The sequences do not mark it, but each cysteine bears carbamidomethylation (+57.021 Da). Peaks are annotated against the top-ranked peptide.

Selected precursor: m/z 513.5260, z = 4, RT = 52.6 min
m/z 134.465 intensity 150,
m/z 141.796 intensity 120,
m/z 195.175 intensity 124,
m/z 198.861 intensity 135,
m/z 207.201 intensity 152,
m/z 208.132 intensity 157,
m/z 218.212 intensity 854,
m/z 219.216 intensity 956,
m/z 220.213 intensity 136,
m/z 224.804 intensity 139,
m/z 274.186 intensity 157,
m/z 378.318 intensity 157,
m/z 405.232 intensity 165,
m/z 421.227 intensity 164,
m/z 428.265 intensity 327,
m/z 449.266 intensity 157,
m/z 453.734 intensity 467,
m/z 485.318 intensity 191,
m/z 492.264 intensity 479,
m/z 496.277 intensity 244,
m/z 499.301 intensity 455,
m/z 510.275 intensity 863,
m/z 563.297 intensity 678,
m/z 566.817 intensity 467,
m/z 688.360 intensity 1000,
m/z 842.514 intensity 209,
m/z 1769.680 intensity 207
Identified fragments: 274.186 [y2] | 421.227 [y3] | 492.264 [y4] | 563.297 [y5] | 453.734 [b7^2] | 510.275 [b8^2] | 566.817 [b9^2] | 688.360 [b11^2] | 428.265 [y4-CH4SO] | 499.301 [y5-CH4SO]
Call: VQQHRQEIIQDLAAM(+15.99)VR
Match probability: 0.99
Competing matches: none close
Formula: C86H147N29O27S
Theoretical neutral mass: 2050.0742 Da
Mass error: +0.3 ppm
Backbone bonds with an ion: 8 of 16
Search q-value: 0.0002
Species: Homo sapiens
Observed mass: 2050.075 Da

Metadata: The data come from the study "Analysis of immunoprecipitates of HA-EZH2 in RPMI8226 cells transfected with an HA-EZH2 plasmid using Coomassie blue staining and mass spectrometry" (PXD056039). Sample source (organism): Homo sapiens. Experimental condition: strain: RPMI8226; material: myeloma cell line immunoprecipitate; genotype: transfected with HA-EZH2 plasmid; treatment: anti-HA immunoprecipitation (bait HA-EZH2); extract: anti-HA immunoprecipitate, SDS-PAGE gel band, trypsin digest. Proteins were cut into peptides with trypsin. MS/MS on LTQ Orbitrap, fragmentation by HCD.